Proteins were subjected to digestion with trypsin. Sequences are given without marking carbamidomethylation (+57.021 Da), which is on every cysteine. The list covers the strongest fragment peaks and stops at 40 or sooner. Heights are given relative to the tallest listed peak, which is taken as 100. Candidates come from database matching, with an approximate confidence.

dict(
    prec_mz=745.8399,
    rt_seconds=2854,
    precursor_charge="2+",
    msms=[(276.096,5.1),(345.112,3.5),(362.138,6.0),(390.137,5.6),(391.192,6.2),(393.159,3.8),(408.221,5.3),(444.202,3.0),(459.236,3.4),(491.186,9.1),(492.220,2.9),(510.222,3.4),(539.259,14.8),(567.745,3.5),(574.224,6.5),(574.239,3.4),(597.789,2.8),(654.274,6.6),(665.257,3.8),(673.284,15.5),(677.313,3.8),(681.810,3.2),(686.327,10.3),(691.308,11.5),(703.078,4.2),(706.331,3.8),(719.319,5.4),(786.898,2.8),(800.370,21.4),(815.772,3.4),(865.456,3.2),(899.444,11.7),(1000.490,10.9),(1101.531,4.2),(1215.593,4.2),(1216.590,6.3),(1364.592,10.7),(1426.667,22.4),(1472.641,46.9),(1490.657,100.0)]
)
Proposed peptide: M[+15.9949]GANTTVNFMNFK
Assignment confidence: confident, 99%
Formula: C64H99N17O20S2; Calculated mass: 1489.6694 Da; Error: -2.8 ppm; Bonds covered: 8 of 12; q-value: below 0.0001; Measured neutral mass: 1489.665 Da
Annotation: 1490.657 precursor, 800.370 y6, 673.284 b7-H2O, 539.259 y4, 899.444 y7, 691.308 b7, 1000.490 y8, 686.327 y5, 491.186 b5, 574.224 b6-H2O, 391.192 y3-NH3, 390.137 b4, 408.221 y3, 276.096 b3, 1101.531 y9, 1215.593 y10, 393.159 internal NFM, 492.220 internal VNFM